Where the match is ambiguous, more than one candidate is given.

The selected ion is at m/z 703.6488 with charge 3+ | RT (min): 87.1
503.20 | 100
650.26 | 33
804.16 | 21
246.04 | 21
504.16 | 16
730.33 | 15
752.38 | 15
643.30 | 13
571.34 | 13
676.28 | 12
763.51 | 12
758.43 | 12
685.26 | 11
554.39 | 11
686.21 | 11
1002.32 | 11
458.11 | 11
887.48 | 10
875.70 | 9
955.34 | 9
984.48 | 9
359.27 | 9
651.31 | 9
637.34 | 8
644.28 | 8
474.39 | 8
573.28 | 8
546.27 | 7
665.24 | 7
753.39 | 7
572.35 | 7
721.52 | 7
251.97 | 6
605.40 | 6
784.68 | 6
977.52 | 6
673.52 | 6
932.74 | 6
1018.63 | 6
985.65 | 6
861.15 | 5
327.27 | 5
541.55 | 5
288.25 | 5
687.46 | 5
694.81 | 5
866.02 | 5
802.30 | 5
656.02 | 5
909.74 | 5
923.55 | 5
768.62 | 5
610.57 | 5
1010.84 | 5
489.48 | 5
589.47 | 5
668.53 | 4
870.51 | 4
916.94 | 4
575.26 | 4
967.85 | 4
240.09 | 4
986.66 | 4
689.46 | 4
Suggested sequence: (cam)-EAPFTHFDPSC(cam)LFPAC(cam)R (speculative, 30%); EAPFTH(cam)FDPSC(cam)LFPAC(cam)R (speculative, 20%); E(cam)APFTHFDPSC(cam)LFPAC(cam)R (speculative, 10%); other (tentative, 40%)
The doubt is over which residue is modified.
Labelled peaks (first sequence): 240.09 (b2-H2O) | 503.20 (y4) | 504.16 (y4 iso1) | 554.39 (y9++) | 650.26 (y5) | 651.31 (y5 iso1) | 676.28 (y11-H2O++) | 685.26 (y11++) | 730.33 (b12++) | 763.51 (y6) | 804.16 (b13++ or y13++) | 887.48 (b7) | 923.55 (y7) | 967.85 (b16++) | 984.48 (b8-H2O) | 985.65 (b8-H2O iso1) | 1002.32 (b8)

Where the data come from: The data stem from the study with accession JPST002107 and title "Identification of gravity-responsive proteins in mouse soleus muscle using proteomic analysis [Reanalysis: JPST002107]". The specimen is from Mus musculus. Recorded for this sample: strain: C57BL/6J; material: soleus muscle; treatment: spaceflight. For digestion, trypsin was used. The mass spectrometer used for acquisition was LTQ Orbitrap Elite. The fragment scans are low resolution (about ±0.5 m/z).